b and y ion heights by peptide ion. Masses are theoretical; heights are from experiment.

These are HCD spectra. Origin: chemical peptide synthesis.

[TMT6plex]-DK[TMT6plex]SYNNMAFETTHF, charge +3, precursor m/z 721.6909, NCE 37
303.145	49	y2
345.197	9	b1
351.731	3	b2^2
395.247	4	b3^2
404.193	8	y3
476.779	4	b4^2
505.241	5	y4
533.800	17	b5^2
590.822	66	b6^2
656.342	65	b7^2
691.861	100	b8^2
765.395	40	b9^2
781.352	2	y6
829.916	40	b10^2
852.389	2	y7
880.440	11	b11^2
930.964	3	b12^2
1066.593	3	b5
1180.636	2	b6
1382.714	2	b8

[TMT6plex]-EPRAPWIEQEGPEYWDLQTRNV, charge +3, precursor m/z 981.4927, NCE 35
232.129	5	y2
306.687	22	b3^2
342.206	6	b4^2
359.213	59	b1
388.230	8	y3
390.732	3	b5^2
483.772	19	b6^2
489.278	16	y4
540.314	25	b7^2
604.835	63	b8^2
612.367	8	b3
617.337	17	y5
668.864	53	b9^2
683.404	6	b4
710.846	6	y11^2
730.421	100	y6
733.385	75	b10^2
739.357	3	y12^2
761.896	48	b11^2
810.423	7	b12^2
845.448	36	y7
874.944	60	b13^2
956.476	26	b14^2
966.536	10	b6
1031.527	42	y8
1049.515	6	b15^2
1079.620	10	b7
1107.029	41	b16^2
1163.571	4	b17^2
1194.590	26	y9
1208.662	16	b8
1227.600	3	b18^2
1244.106	4	y20^2
1292.633	23	y21^2
1323.633	6	y10
1336.721	6	b9
1420.686	17	y11
1465.764	8	b10
1477.707	29	y12
1522.785	8	b11
1606.750	9	y13
1734.808	3	y14
1863.851	3	y15

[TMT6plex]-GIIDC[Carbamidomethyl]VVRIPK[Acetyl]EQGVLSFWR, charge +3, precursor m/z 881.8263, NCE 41
175.119	90	y1
287.192	50	b1
361.198	14	y2
400.276	53	b2
513.360	30	b3
571.831	56	b8^2
595.299	16	y4
628.387	100	b4
761.952	12	b11^2
788.417	52	b5
826.474	25	b12^2
864.473	19	y7
887.486	47	b6
890.503	22	b13^2
919.014	52	b14^2
968.548	21	b15^2
986.554	15	b7
992.531	24	y8
1008.546	55	y16^2
1025.090	15	b16^2
1121.574	14	y9
1122.602	15	y18^2
1388.732	53	y11
1501.816	15	y12

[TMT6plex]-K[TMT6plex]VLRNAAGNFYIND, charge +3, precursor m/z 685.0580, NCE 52
134.045	36	y1
248.088	58	y2
294.218	53	b1^2
343.752	76	b2^2
400.294	62	b3^2
478.344	38	b4^2
535.366	24	b5^2
570.885	27	b6^2
587.428	100	b1
606.403	29	b7^2
634.914	42	b8^2
686.497	36	b2
691.935	58	b9^2
799.581	22	b3

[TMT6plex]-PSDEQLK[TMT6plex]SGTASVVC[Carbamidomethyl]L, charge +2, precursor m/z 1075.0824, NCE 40
292.133	30	y2
327.223	4	b1
414.255	12	b2
529.282	100	b3
672.382	10	b8^2
700.893	18	b9^2
751.417	31	b10^2
786.383	42	b5
786.935	32	b11^2
830.451	48	b12^2
879.986	9	b13^2
899.467	25	b6

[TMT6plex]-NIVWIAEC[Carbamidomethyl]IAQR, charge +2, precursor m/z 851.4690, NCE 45
175.119	32	y1
303.178	7	y2
344.213	100	b1
374.215	6	y3
457.297	50	b2
487.299	4	y4
556.366	47	b3
647.329	9	y5
742.445	27	b4
776.372	2	y6
847.409	5	y7
855.529	8	b5
926.566	5	b6
960.493	4	y8
1055.609	2	b7
1146.572	4	y9
1245.641	2	y10

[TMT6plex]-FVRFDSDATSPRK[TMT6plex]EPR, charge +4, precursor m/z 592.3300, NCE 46
175.119	48	y1
272.172	100	y2
316.708	17	b3^2
377.239	34	b1
379.740	1	y4^2
390.242	2	b4^2
401.214	2	y3
424.252	2	y9^3
447.755	39	b5^2
476.307	22	b2
491.271	3	b6^2
506.317	2	y6^2
548.785	43	b7^2
584.303	7	b8^2
634.827	4	b9^2
635.875	10	y9^2
678.343	3	b10^2
731.400	5	b15^3
736.905	5	y11^2
794.418	1	y12^2
867.952	3	y13^2
894.503	3	b5
1096.562	5	b7

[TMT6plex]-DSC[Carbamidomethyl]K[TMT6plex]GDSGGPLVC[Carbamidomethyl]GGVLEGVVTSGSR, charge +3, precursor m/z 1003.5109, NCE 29
175.119	5	y1
319.172	2	y3
345.197	10	b1
406.204	4	y4
432.229	1	b2
475.263	3	b4^2
503.773	1	b5^2
507.252	7	y5
561.287	51	b6^2
592.260	2	b3
604.803	5	b7^2
606.321	10	y6
633.313	6	b8^2
661.824	23	b9^2
689.343	1	y14^2
705.389	3	y7
710.351	17	b10^2
762.410	26	y8
766.893	54	b11^2
816.427	39	b12^2
843.946	2	y17^2
891.453	16	y9
896.442	12	b13^2
924.953	7	b14^2
949.518	1	b4
953.464	15	b15^2
1004.537	100	y10
1006.539	3	b5
1059.540	7	b17^2
1103.605	4	y11
1121.566	7	b6
1124.061	7	b18^2
1152.572	4	b19^2
1160.627	8	y12
1202.106	4	b20^2
1208.598	2	b7
1209.136	1	y23^2
1217.648	25	y13
1251.640	1	b21^2
1265.620	3	b8
1322.641	7	b9
1332.668	5	y25^2
1377.679	46	y14
1417.707	3	b25^2
1419.694	1	b10
1476.748	13	y15
1532.778	3	b11
1589.832	3	y16
1631.846	4	b12
1686.884	4	y17
1800.927	2	y19
1887.959	7	y20

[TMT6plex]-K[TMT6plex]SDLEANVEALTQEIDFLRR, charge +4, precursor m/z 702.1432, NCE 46
175.119	31	y1
222.656	1	y3^2
294.218	2	b1^2
296.190	22	y4^2
331.220	1	y2
337.734	2	b2^2
353.703	2	y5^2
395.247	56	b3^2
410.245	5	y6^2
444.304	1	y3
451.789	10	b4^2
474.767	1	y7^2
516.310	45	b5^2
551.829	36	b6^2
587.428	2	b1
589.320	2	y9^2
591.373	7	y4
608.851	100	b7^2
645.862	2	y10^2
658.385	21	b8^2
681.380	2	y11^2
706.399	2	y5
722.906	22	b9^2
758.425	7	b10^2
789.487	7	b3
819.484	2	y6
948.526	2	y7
1031.614	4	b5
1102.651	2	b6
1177.632	1	y9
1216.694	4	b7

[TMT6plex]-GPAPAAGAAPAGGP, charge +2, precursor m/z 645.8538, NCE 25
116.071	13	y1
173.092	14	y2
230.114	9	y3
301.151	1	y4
398.203	79	y5
455.282	3	b3
469.241	8	y6
623.371	4	b5
694.409	4	b6
751.430	3	b7
822.467	17	b8
893.504	100	b9
1061.594	9	b11
1118.616	10	b12
1175.637	8	b13

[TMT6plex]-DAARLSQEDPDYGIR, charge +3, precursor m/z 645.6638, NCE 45
175.119	86	y1
288.203	5	y2
322.190	15	b4^2
345.197	39	b1
360.687	1	y6^2
378.732	2	b5^2
416.234	37	b2
422.248	3	b6^2
487.271	27	b3
508.288	100	y4
550.799	7	b8^2
608.312	33	b9^2
623.315	5	y5
643.372	2	b4
714.352	9	b11^2
720.367	36	y6
964.437	1	y8
1215.617	1	b9

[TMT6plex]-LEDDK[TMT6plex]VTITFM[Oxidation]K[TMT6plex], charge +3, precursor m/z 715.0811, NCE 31
530.308	25	b5^2
579.842	50	b6^2
587.324	50	b3
630.366	75	b7^2
686.908	75	b8^2
702.351	100	b4
721.446	75	y8^2
737.432	50	b9^2
771.427	25	y4
778.960	50	y9^2
810.966	25	b10^2
985.559	25	y6